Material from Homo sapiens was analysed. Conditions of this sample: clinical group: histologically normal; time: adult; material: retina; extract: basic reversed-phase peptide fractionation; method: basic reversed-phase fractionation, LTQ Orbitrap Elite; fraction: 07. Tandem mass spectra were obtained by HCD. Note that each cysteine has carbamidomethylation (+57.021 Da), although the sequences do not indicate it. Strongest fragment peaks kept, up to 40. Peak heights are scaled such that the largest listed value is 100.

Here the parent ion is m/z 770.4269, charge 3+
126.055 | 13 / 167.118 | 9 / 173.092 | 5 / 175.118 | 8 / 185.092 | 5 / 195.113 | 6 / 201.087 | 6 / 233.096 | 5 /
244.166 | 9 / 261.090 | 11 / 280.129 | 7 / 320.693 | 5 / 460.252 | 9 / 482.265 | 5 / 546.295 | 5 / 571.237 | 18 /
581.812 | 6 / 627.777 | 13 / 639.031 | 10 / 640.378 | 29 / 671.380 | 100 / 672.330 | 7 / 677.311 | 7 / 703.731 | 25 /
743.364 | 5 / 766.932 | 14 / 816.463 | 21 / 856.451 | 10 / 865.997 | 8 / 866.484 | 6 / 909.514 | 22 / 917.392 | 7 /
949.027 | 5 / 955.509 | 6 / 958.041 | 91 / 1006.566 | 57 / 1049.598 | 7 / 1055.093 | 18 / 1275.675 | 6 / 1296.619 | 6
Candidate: EAPPPSVVTRPEPQALPSPAIR
Estimated confidence: very likely, 90%
Competing matches: none
Modifications: none | Elemental formula: C103H169N29O31 | Precursor error: +2.1 ppm | Protein match: Probable ATP-dependent RNA helicase DDX17 (DDX17, Q92841) | Protein positions: 47-68 | Protein's organism: Homo sapiens
Annotation: 175.118: y1+ | 640.378: y6+ | 320.693: y6++ | 766.932: y14++ | 816.463: y15++ | 865.997: y16++ | 909.514: y17++ | 958.041: y18++ | 1006.566: y19++ | 671.380: y19+++ | 1055.093: y20++ | 703.731: y20+++ | 201.087: b2+ | 949.027: y18-H2O++ | 280.129: b3-H2O+ | 173.092: a2+ | 167.118: int(PP-CO) | 185.092: int(PS) | 195.113: int(PP)